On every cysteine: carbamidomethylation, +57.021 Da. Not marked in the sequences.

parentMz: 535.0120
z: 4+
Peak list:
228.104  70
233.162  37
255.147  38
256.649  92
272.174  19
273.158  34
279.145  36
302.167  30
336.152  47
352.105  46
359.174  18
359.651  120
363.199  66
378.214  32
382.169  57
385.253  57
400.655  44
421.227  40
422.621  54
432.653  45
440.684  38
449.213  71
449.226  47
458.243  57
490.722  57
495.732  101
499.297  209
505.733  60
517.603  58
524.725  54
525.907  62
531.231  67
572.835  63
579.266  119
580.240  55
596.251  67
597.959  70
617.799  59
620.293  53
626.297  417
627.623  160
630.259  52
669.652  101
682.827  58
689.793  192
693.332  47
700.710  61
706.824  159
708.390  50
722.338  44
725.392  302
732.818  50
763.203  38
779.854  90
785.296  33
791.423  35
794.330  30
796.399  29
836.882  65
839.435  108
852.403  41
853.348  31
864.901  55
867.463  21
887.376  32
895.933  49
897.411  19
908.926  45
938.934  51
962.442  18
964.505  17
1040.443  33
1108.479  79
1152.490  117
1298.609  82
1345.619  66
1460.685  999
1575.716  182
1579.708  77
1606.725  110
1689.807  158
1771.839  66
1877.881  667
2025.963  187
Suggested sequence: not identified
Neutral mass: 2136.019 Da

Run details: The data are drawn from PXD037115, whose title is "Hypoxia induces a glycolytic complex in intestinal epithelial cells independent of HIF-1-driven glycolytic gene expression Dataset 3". Organism of origin: Homo sapiens. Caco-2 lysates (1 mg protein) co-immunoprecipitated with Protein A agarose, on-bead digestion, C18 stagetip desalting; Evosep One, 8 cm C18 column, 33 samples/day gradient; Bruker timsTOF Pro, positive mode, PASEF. Experimental condition: strain: Caco-2; material: cells. The enzyme used for digestion was trypsin. Charge deconvolution was applied to those fragments whose charge was readable.